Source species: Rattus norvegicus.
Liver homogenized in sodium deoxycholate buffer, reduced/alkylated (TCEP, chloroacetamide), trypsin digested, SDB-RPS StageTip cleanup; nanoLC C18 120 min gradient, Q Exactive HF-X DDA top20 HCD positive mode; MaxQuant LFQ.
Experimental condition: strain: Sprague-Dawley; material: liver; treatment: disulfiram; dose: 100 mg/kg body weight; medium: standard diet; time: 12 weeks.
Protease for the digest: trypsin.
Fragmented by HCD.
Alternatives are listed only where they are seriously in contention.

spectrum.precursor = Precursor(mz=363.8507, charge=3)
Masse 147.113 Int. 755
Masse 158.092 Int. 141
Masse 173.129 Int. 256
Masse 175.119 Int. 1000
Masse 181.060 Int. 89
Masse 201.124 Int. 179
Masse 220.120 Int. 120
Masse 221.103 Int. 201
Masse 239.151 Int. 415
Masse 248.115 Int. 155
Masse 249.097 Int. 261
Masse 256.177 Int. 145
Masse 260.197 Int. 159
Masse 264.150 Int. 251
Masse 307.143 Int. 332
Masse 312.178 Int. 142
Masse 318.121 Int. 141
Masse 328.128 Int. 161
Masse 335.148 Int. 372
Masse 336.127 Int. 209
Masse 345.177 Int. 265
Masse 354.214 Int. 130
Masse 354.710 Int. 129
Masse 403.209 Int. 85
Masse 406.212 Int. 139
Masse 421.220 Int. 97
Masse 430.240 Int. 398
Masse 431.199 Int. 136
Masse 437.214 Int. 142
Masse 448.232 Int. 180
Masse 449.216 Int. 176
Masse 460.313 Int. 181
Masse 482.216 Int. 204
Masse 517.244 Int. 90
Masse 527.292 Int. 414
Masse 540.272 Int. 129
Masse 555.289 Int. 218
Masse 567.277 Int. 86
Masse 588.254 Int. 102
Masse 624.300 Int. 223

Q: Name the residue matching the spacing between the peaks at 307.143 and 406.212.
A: A gap of 99.069 fits valine (V), residue mass 99.068.

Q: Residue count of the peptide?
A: 9 amino acid residues.

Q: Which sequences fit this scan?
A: VRPSDEVC(+57.02)K
Probability: 0.99

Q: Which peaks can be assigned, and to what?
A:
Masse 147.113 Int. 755 [y1]
Masse 158.092 Int. 141 [unknown]
Masse 173.129 Int. 256 [unknown]
Masse 175.119 Int. 1000 [unknown]
Masse 181.060 Int. 89 [unknown]
Masse 201.124 Int. 179 [unknown]
Masse 220.120 Int. 120 [unknown]
Masse 221.103 Int. 201 [unknown]
Masse 239.151 Int. 415 [b2-NH3]
Masse 248.115 Int. 155 [unknown]
Masse 249.097 Int. 261 [unknown]
Masse 256.177 Int. 145 [b2]
Masse 260.197 Int. 159 [unknown]
Masse 264.150 Int. 251 [unknown]
Masse 307.143 Int. 332 [y2]
Masse 312.178 Int. 142 [unknown]
Masse 318.121 Int. 141 [unknown]
Masse 328.128 Int. 161 [unknown]
Masse 335.148 Int. 372 [unknown]
Masse 336.127 Int. 209 [unknown]
Masse 345.177 Int. 265 [unknown]
Masse 354.214 Int. 130 [unknown]
Masse 354.710 Int. 129 [unknown]
Masse 403.209 Int. 85 [unknown]
Masse 406.212 Int. 139 [y3]
Masse 421.220 Int. 97 [unknown]
Masse 430.240 Int. 398 [unknown]
Masse 431.199 Int. 136 [unknown]
Masse 437.214 Int. 142 [unknown]
Masse 448.232 Int. 180 [unknown]
Masse 449.216 Int. 176 [unknown]
Masse 460.313 Int. 181 [unknown]
Masse 482.216 Int. 204 [unknown]
Masse 517.244 Int. 90 [y4-H2O]
Masse 527.292 Int. 414 [a5]
Masse 540.272 Int. 129 [unknown]
Masse 555.289 Int. 218 [b5]
Masse 567.277 Int. 86 [unknown]
Masse 588.254 Int. 102 [unknown]
Masse 624.300 Int. 223 [unknown]

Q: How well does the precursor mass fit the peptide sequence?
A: The theoretical value, m/z 363.8501, yields a relative error of +1.7 ppm.

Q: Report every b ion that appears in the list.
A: b2 and b5.